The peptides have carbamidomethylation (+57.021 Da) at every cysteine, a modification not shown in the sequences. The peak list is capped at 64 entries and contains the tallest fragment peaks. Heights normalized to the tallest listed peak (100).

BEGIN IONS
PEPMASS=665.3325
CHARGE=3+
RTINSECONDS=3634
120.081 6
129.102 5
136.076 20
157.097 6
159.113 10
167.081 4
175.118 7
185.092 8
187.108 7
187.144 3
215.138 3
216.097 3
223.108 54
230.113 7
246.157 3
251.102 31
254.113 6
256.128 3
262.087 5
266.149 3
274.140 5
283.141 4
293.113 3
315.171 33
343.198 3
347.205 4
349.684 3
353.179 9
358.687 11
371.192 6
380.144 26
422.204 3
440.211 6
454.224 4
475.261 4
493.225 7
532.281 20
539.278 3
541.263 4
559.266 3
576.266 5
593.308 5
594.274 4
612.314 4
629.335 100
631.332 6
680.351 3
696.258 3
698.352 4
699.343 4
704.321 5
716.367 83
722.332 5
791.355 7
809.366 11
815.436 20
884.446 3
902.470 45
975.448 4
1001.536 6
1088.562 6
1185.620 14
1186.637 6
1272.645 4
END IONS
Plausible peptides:
* SYELTQSPSVSVSPGQTAR | tentative
* SYELTQPSSVSVSPGQTAR | doubtful
The peaks leave doubt about the order of one residue pair.
Measured neutral mass: 1992.976 Da
Labelled peaks (top candidate):
136.076,imm. Y
157.097,internal SP-CO
159.113,internal SV-CO
167.081,internal SP-H2O
175.118,y1
185.092,internal SP
187.108,internal SV
187.144,internal LT-CO
215.138,internal LT
216.097,internal QS
223.108,a2
230.113,internal TQ
246.157,y2
251.102,b2
256.128,internal SVS-H2O
274.140,internal SVS
283.141,internal PGQ
293.113,internal YE
315.171,y6^2+
343.198,internal LTQ
347.205,y3
349.684,y7-H2O^2+
358.687,y7^2+
371.192,internal SPSV
380.144,b3
475.261,y4
493.225,b4
532.281,y5
576.266,b5-H2O
593.308,y12^2+
594.274,b5
612.314,y6-NH3
629.335,y6
698.352,y7-H2O
699.343,y7-NH3
704.321,b6-H2O
716.367,y7
722.332,b6
791.355,b7-H2O
809.366,b7
815.436,y8
884.446,y9-H2O
902.470,y9
975.448,b9-H2O
1001.536,y10
1088.562,y11
1185.620,y12
1272.645,y13

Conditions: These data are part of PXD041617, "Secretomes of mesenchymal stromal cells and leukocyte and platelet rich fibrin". The sample derives from Homo sapiens. Sample conditions: material: L-PRF conditioned medium; extract: conditioned medium, 3 kDa ultrafiltration. The digestion used trypsin. Fragmentation by HCD; spectra measured on LTQ Orbitrap Elite.